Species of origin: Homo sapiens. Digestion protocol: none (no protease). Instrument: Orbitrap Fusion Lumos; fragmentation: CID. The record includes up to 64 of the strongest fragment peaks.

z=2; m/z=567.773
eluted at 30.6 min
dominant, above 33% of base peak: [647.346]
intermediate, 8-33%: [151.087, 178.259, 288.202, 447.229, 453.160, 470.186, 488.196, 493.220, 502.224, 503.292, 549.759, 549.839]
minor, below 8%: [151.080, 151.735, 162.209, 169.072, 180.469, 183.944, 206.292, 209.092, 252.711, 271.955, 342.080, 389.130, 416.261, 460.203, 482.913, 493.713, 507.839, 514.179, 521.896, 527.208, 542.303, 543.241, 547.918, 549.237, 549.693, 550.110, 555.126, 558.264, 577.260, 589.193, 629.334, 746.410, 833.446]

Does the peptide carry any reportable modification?
Nope.

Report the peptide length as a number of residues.
Peptide length = 11 residues.

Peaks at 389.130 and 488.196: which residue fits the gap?
Gap: 99.066 | Match: valine (V) | Residue mass: 99.068

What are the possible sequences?
GEDSVSGSQRI (99%)

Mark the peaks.
288.202 y2, 416.261 y3, 503.292 y4, 647.346 y6, 746.410 y7, 833.446 y8, 389.130 b4, 488.196 b5, 502.224 b10++, 542.303 y5-H2O, 629.334 y6-H2O, 470.186 b5-H2O, 493.220 b10-H2O++, 493.713 b10-NH3++, 460.203 a5

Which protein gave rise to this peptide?
Structural maintenance of chromosomes protein 1A (SMC1A, Q14683), residues 959 to 969.

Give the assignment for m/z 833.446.
The peak at m/z 833.446 is the ion y8, which here means the last 8 residues (SVSGSQRI), charge 1+.